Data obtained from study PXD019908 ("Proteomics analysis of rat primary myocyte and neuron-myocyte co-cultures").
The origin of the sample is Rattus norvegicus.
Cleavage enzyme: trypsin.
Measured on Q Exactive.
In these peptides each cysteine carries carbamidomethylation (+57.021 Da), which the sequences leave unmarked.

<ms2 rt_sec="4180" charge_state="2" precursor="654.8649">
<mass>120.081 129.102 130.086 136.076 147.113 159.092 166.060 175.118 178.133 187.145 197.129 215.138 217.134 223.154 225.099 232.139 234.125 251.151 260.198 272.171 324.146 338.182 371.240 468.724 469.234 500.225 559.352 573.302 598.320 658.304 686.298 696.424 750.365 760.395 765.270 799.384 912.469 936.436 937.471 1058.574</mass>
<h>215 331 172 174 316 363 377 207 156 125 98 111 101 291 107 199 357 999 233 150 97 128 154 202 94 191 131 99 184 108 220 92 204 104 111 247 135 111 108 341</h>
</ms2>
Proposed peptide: LHSFQHWLIK 99%
Formula: C64H93N17O13; Calculated mass: 1307.7139 Da; Error: +1.0 ppm; Intensity explained: 59%; Precursor neutral mass: 1307.715 Da; Order taken from the database: F4-Q5
Peak identities: {"120.081": "immonium F", "129.102": "y1-H2O", "130.086": "y1-NH3", "147.113": "y1", "159.092": "immonium W", "223.154": "a2", "225.099": "HS internal", "251.151": "b2", "260.198": "y2", "324.146": "HW internal", "338.182": "b3", "468.724": "b7²⁺", "500.225": "HSFQ internal", "559.352": "y4", "573.302": "b9-NH3²⁺", "598.320": "y9²⁺", "696.424": "y5", "750.365": "b6", "936.436": "b7", "1058.574": "y8"}